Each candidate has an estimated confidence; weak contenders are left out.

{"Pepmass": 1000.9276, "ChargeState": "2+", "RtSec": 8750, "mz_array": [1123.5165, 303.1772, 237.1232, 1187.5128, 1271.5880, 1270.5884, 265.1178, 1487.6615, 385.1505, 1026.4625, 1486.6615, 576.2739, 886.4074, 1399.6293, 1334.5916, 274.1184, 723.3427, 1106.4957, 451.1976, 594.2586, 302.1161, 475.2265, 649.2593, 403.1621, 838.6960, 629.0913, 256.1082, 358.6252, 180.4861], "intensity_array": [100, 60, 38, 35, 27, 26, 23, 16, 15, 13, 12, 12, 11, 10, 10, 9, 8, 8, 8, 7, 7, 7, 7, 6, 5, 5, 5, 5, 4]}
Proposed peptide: TYWSEFPGM[Oxidation]YFTGDGAR
Match probability: 99%
Modifications: oxidation on M9
Molecular formula: C92H121N21O28S
Calculated monoisotopic mass: 1999.8411 Da
Error: -0.2 ppm
Share of listed intensity explained: 95%
Backbone bonds with an ion: 9 of 16
From protein: Acetyl-coenzyme A synthetase (acsA, Q8KBY0)
Precursor neutral mass: 1999.841 Da
What each peak is:
1123.5165 y11-CH4SO+
303.1772 y3+
237.1232 a2+
1187.5128 y11+
1271.5880 y12-CH4SO+ isotope
1270.5884 y12-CH4SO+
265.1178 b2+
1487.6615 y14-CH4SO+ isotope
385.1505 internal WSE-H2O
1026.4625 y10-CH4SO+
1486.6615 y14-CH4SO+
576.2739 y6+
886.4074 y8+
1399.6293 y13-CH4SO+
1334.5916 y12+
274.1184 internal WS
723.3427 y7+
451.1976 b3+
594.2586 y11++
302.1161 internal PGM[Oxidation]
475.2265 y5+
649.2593 b5-H2O+
403.1621 internal WSE
256.1082 internal WS-H2O

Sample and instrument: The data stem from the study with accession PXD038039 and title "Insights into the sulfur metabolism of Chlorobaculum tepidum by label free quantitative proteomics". Sample species: Chlorobaculum tepidum TLS. Experimental condition: material: whole cell lysate; time: 40 hours post incubation. The enzyme used for digestion was trypsin. Ion dissociation was performed by HCD.